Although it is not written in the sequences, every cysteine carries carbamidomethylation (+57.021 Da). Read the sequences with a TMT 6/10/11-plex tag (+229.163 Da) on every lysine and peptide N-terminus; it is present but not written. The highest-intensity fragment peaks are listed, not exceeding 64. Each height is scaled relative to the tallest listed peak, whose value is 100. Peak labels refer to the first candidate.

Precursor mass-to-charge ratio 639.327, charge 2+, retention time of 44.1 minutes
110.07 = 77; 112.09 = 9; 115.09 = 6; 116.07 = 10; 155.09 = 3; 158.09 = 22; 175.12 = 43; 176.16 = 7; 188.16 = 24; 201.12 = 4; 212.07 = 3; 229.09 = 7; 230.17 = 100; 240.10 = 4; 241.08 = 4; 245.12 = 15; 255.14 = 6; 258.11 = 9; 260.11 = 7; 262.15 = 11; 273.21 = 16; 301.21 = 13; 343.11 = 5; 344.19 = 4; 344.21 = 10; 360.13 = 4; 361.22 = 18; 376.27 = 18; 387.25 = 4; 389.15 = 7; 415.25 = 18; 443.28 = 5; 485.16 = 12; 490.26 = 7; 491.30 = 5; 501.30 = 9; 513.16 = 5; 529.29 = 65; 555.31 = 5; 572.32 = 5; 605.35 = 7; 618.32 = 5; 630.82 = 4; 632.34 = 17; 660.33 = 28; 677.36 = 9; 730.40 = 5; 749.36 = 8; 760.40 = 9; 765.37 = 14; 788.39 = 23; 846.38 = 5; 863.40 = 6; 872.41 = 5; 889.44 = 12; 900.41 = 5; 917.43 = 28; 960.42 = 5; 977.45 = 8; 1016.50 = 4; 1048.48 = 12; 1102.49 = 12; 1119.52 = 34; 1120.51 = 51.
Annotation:
y1+	175.12
y2+	262.15
y3+	361.22
y4+	490.26
y5+	618.32
y6+	749.36
y7+	863.40
y8+	977.45
b1+	301.21
b2+	415.25
b3+	529.29
b4+	660.33
b5+	788.39
b6+	917.43
b7+	1016.50
y1-NH3+	158.09
y2-NH3+	245.12
y3-NH3+	344.19
y7-NH3+	846.38
y8-NH3+	960.42
b6-NH3+	900.41
a1+	273.21
a2+	387.25
a3+	501.30
a4+	632.34
a5+	760.40
a6+	889.44
precursor-NH3++	630.82
int. NN	229.09
int. QE-H2O	240.10
int. QE	258.11
int. MQ	260.11
int. NNM	360.13
int. MQE	389.15
immonium R-NH3	112.09
tag ion	230.17
Proposed peptide: ANNMQEVSR (0.99)
Molecular formula: C48[13C]4H89N16[15N]O18S | Monoisotopic mass: 1276.6397 Da | Share of listed intensity explained: 61% | Cleavages seen: 8 of 8 | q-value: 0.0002 | From protein: Mitochondrial disaggregase (CLPB, Q9H078) | Position in protein: 144-152 | Organism: Homo sapiens | Measured neutral mass: 1276.639 Da | Stretches of unproven order: none

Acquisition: The material is from Homo sapiens. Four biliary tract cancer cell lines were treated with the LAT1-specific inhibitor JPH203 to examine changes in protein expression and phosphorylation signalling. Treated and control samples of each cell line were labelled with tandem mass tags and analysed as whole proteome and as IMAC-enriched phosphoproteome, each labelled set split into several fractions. Sample conditions: strain: KKU-213; material: biliary tract cancer cells; extract: whole proteome. The digesting enzyme was trypsin. What were the spectra measured on? Q Exactive.